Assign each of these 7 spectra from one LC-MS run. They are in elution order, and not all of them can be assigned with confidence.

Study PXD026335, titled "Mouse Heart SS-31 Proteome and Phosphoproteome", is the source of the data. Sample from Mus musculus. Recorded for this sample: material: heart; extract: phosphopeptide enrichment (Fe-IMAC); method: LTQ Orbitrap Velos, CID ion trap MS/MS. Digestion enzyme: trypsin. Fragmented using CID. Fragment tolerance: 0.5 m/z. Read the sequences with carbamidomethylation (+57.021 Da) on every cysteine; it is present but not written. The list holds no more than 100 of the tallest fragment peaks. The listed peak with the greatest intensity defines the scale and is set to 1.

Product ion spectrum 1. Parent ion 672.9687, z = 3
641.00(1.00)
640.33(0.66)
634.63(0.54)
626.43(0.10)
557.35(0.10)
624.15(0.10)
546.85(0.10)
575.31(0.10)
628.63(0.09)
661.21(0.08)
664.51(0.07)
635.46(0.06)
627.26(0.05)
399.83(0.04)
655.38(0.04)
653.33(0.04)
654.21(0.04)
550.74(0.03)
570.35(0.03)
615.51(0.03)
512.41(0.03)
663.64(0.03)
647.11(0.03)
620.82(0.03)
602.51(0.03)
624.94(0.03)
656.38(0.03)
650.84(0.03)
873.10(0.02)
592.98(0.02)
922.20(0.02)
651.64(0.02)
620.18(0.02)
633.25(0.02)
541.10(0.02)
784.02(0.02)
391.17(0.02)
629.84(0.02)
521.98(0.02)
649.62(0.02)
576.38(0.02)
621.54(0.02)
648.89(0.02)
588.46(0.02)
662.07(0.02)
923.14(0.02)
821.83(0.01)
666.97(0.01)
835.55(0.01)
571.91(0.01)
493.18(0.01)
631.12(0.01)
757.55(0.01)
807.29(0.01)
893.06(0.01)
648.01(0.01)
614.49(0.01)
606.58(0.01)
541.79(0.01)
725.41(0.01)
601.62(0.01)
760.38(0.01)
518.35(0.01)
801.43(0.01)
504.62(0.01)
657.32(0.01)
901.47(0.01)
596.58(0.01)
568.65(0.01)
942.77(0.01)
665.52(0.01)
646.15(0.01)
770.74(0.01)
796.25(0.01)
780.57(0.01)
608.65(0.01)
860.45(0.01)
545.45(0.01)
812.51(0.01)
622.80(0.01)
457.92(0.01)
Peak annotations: no ion series assigned
Peptide call: unidentified

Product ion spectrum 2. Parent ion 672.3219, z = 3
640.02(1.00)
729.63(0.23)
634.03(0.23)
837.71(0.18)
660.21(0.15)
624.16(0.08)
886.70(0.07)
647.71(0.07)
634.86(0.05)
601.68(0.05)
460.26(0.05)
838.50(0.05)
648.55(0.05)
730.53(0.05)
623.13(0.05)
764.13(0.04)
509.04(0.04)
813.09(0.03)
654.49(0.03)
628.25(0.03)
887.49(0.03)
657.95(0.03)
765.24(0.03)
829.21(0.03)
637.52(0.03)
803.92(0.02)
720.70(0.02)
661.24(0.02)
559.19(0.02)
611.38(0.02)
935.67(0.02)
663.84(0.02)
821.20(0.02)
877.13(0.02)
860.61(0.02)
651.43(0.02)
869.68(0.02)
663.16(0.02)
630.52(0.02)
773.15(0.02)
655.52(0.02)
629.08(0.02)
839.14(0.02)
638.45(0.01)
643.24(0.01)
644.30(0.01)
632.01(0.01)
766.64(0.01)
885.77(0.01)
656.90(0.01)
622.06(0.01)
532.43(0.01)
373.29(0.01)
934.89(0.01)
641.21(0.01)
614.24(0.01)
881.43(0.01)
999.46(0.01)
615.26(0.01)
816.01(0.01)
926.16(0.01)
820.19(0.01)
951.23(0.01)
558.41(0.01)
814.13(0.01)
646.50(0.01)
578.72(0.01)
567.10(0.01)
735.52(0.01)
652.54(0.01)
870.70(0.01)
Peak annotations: {"y9^2": 509.04, "y16^3 or y6": 634.03, "prec-H3PO4^3": 640.02, "y13^2 or b13-H3PO4^2": 729.63, "y14^2": 813.09, "y15-H3PO4^2": 837.71}
Peptide call: DKFS(+79.97)PTQDRPESSTVLK
Match probability: 0.85
Not ruled out: none of these (0.15)
Modified residues: phosphorylation on S4; Precursor error: +1.5 ppm; Intensity explained: 51%; Protein match: Serine/arginine repetitive matrix protein 2 (Srrm2, Q8BTI8); Protein's organism: Mus musculus

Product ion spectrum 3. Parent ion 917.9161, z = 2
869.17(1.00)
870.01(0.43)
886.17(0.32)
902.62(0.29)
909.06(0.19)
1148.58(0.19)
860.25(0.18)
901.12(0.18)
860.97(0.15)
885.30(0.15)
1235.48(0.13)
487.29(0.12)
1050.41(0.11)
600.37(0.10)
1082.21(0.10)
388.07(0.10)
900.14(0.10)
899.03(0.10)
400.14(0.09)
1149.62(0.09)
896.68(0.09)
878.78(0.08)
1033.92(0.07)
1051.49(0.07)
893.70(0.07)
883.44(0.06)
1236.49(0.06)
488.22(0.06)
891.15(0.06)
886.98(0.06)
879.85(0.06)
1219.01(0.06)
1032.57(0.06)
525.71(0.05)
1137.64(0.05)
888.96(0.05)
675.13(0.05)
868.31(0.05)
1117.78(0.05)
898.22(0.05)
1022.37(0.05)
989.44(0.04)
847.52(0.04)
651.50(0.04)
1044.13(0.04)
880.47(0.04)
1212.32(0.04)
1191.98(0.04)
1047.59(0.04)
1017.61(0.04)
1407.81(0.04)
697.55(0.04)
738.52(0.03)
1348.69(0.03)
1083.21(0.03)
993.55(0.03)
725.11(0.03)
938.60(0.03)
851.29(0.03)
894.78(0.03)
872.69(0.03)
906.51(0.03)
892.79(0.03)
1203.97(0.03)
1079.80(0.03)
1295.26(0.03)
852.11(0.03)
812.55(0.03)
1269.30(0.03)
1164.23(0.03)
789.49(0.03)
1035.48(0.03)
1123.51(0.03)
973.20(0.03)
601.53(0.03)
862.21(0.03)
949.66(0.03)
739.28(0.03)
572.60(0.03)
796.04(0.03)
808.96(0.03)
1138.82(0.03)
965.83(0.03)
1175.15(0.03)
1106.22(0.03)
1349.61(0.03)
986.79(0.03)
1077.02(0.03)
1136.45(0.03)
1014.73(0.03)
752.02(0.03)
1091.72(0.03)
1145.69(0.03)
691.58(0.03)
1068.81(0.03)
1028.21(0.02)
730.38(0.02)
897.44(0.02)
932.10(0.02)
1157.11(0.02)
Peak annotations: no ion series assigned
Peptide call: no peptide assigned

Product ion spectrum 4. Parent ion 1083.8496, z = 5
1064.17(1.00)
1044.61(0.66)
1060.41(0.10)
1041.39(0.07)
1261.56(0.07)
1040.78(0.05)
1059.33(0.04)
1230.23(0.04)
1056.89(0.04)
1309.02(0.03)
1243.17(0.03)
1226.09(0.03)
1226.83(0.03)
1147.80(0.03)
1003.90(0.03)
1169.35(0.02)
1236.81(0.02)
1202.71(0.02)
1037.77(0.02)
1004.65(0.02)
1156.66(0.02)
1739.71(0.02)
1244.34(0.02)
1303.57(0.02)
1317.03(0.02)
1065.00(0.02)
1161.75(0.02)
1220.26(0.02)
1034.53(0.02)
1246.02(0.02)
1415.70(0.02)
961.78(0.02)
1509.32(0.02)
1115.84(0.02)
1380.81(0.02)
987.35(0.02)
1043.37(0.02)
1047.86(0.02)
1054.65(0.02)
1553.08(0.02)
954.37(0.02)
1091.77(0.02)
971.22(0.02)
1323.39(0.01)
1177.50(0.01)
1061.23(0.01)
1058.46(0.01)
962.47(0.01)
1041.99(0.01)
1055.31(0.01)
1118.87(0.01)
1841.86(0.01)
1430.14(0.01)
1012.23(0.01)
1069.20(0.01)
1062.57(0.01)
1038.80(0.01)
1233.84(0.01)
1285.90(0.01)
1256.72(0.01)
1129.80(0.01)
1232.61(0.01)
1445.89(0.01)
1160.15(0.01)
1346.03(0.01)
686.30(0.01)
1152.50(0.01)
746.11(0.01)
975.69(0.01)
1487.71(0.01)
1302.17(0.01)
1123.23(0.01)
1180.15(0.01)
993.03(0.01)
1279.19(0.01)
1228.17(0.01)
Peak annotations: no ion series assigned
Peptide call: unknown

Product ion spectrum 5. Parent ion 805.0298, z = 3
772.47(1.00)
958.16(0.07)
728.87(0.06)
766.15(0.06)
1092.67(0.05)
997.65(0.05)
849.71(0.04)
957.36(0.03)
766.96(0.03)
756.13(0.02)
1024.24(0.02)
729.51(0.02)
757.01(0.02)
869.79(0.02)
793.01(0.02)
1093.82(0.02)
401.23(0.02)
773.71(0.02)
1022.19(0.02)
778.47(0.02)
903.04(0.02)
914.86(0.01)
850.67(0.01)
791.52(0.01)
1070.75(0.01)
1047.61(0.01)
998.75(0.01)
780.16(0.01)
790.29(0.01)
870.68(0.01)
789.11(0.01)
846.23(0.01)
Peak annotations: no ion series assigned
Peptide call: no peptide assigned

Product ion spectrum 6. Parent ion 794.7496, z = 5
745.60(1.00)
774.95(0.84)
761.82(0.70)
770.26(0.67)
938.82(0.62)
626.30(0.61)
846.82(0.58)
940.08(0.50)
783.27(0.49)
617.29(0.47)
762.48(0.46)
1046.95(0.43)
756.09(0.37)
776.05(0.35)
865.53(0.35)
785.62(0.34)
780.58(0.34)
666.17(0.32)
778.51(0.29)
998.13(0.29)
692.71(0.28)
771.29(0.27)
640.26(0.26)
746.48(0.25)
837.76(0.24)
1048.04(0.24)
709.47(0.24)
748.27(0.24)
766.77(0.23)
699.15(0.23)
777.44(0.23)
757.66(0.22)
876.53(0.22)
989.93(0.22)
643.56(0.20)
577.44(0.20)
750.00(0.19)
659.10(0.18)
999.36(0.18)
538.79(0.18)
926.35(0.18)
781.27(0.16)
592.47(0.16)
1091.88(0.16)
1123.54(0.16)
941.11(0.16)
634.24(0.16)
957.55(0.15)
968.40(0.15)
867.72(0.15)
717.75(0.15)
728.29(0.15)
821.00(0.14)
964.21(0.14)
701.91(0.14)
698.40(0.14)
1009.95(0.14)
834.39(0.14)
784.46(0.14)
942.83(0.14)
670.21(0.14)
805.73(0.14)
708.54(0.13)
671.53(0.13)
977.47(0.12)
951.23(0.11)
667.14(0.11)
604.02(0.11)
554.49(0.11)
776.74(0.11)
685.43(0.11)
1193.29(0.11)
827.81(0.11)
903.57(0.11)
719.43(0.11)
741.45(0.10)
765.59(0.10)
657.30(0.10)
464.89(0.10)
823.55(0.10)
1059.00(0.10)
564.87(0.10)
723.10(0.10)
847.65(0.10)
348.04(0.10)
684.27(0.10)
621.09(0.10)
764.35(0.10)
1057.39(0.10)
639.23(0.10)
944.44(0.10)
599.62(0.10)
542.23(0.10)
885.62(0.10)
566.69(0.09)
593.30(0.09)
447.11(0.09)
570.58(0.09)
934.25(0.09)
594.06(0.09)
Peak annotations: no ion series assigned
Peptide call: not identified

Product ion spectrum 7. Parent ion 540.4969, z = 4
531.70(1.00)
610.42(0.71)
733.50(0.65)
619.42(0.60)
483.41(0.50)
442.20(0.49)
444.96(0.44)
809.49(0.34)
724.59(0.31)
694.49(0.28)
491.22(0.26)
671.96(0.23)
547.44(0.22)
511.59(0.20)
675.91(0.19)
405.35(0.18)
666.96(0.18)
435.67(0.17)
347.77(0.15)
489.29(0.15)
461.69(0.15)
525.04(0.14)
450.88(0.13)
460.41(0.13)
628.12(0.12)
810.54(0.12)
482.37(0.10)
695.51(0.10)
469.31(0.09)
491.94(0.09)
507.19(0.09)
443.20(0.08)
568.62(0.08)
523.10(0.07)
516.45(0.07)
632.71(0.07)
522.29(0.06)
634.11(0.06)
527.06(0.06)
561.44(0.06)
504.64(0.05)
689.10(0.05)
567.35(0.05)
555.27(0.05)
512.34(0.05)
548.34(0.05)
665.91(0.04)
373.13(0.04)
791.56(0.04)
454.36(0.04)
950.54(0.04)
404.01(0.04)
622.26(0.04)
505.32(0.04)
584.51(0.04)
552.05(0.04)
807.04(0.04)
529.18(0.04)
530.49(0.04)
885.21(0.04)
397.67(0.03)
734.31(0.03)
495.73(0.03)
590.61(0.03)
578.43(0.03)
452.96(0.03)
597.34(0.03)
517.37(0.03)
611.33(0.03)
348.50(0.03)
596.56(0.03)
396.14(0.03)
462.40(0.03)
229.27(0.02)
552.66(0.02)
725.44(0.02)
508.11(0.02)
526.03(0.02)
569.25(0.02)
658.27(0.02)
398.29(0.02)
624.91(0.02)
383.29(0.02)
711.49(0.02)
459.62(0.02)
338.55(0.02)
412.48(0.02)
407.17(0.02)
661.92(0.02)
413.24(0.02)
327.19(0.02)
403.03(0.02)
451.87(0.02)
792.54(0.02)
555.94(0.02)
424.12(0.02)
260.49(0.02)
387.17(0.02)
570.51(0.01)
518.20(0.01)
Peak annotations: {"y6^2": 347.77, "y7^2": 405.35, "b4-H3PO4": 442.20, "b4-H3PO4+i": 443.20, "y4": 460.41, "b9-H3PO4^2": 491.22, "b4-H2O": 522.29, "y5": 547.44, "y5+i": 548.34, "b11^2": 619.42, "b12-H2O^2": 666.96, "b18^3": 671.96, "b12^2": 675.91, "y6": 694.49, "y6+i": 695.51, "b13-H2O^2": 724.59, "b13^2": 733.50, "b14^2": 807.04, "y7": 809.49, "b17^2": 950.54}
Peptide call: RTS(+79.97)DSHEDAGTLDFSSLLK
Match probability: 0.55
Not ruled out: RT(+79.97)SDSHEDAGTLDFSSLLK (0.30); RTSDS(+79.97)HEDAGTLDFSSLLK (0.15)
The peaks do not settle the modification site.
Protein match: Myosin-binding protein C, cardiac-type (Mybpc3, Q3UIK0); Protein's organism: Mus musculus